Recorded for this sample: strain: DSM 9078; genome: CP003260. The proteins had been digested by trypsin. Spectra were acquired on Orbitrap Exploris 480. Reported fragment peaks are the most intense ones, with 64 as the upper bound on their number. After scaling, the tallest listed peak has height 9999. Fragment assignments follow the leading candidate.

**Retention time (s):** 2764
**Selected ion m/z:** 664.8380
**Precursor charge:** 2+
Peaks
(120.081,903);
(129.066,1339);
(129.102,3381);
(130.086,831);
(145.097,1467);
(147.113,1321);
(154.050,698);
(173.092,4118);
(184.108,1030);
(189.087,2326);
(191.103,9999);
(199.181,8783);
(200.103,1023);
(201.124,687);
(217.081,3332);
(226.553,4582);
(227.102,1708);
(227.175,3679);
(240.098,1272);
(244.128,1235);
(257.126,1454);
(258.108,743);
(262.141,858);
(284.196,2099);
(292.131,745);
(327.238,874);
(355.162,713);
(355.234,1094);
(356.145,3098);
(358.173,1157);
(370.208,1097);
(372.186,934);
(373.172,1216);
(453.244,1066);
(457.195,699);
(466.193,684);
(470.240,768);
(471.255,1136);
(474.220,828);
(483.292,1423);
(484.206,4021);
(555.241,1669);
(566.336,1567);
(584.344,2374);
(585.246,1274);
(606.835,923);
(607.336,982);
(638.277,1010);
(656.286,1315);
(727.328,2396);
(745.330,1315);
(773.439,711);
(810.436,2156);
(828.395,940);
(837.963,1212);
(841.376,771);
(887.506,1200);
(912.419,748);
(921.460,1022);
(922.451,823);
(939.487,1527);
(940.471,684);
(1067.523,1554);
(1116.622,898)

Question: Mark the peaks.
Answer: 191.103 y2 +TA, 262.141 y3 +A, 745.330 y7, 227.175 b2 +LI, 284.196 b3 +G, 355.234 b4 +A, 483.292 b5 +Q, 584.344 b6 +T, 810.436 b8 +PE, 939.487 b9 +E, 1067.523 b10 +Q, 173.092 y2-H2O, 244.128 y3-H2O, 372.186 y4-H2O, 373.172 y4-NH3, 727.328 y7-H2O, 566.336 b6-H2O, 921.460 b9-H2O, 922.451 b9-NH3, 199.181 a2, 327.238 a4, 129.066 int(GA), 200.103 int(AQ), 227.102 int(PE), 240.098 int(EQ-H2O), 257.126 int(GAQ), 258.108 int(EQ), 356.145 int(PEE), 358.173 int(GAQT), 370.208 int(IGAQ), 457.195 int(TPEE), 484.206 int(PEEQ), 555.241 int(PEEQA), 656.286 int(PEEQAT)

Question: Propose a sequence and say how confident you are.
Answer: LIGAQTPEEQATA
Reliability: 99%

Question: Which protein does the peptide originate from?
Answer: LemA family protein (Ferpe_1970, H9UES5), residues 84 to 96.

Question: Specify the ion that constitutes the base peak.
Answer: m/z: 191.103 | Ion: y2 | Description: the last 2 residues (TA), charge 1+